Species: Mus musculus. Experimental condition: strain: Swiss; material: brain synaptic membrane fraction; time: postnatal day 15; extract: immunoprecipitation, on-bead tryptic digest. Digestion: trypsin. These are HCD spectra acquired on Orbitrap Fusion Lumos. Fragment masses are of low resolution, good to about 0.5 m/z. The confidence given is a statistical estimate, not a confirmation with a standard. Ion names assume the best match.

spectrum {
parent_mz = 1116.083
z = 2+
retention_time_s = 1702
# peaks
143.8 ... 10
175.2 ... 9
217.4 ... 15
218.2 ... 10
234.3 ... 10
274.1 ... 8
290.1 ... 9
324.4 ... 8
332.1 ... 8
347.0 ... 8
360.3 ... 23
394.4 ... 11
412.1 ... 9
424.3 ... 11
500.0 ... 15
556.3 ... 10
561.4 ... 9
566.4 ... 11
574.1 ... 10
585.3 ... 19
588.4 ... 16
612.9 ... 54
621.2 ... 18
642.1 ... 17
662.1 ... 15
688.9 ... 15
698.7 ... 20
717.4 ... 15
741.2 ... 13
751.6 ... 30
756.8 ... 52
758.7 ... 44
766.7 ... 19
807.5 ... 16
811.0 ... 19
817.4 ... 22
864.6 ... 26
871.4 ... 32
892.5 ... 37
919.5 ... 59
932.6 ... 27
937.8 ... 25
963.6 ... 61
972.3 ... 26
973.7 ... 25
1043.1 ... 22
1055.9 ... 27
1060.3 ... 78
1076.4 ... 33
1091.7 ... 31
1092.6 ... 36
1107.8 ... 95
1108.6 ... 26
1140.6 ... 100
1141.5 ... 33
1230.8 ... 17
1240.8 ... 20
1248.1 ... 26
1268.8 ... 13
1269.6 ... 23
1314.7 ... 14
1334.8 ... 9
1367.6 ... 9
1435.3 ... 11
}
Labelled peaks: 218.2 y2 | 360.3 y4 | 424.3 a4 | 566.4 b5 | 585.3 y6 | 741.2 y14++ | 751.6 b7 | 817.4 y8 | 864.6 b8 | 963.6 b9 | 972.3 b18++ | 1091.7 b10 | 1140.6 y11 | 1141.5 y11 isotope | 1268.8 y12 | 1367.6 y13
Call: INHSNNAIVKPPEMTPQAAAK (high)
Molecular formula: C96H159N29O30S
Protein: Splicing regulatory glutamine/lysine-rich protein 1 (Srek1, Q8BZX4)
Residues: 140-160
Organism: Mus musculus
Observed mass: 2230.151 Da
Order taken from the database: I1-N5, N6-A7, P11-E13, M14-T15, P16-Q17, A20-K21